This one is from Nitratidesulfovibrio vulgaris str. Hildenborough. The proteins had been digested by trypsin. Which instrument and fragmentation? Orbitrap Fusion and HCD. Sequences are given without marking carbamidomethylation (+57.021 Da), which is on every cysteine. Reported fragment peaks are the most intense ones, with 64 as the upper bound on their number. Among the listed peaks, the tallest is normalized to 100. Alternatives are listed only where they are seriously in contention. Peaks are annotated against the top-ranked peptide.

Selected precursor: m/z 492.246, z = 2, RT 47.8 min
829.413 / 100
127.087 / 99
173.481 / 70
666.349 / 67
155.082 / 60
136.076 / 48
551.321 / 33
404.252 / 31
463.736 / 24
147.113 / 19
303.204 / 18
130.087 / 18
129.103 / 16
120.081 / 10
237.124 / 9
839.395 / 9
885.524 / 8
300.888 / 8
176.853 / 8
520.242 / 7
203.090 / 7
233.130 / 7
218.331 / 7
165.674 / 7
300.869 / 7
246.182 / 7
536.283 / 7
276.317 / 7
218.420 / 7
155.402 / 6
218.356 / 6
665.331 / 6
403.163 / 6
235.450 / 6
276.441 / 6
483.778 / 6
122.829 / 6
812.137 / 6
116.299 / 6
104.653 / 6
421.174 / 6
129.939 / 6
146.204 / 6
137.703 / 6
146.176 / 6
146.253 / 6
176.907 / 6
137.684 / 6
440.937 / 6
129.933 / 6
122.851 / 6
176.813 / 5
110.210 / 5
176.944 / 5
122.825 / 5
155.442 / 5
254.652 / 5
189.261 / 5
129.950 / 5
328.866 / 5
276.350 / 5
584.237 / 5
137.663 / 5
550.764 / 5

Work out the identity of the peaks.
120.081 = imm(F); 127.087 = a2; 129.103 = y1-H2O; 130.087 = y1-NH3; 136.076 = imm(Y); 147.113 = y1; 155.082 = b2; 246.182 = y2; 303.204 = y3; 404.252 = y4; 421.174 = int. DFTG; 463.736 = y8(2+); 551.321 = y5; 666.349 = y6; 829.413 = y7

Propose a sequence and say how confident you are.
GPYDFTGVK
Confidence: 99%

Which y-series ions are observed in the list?
y1, y2, y3, y4, y5, y6, y7 and y8.

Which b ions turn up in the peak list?
b2.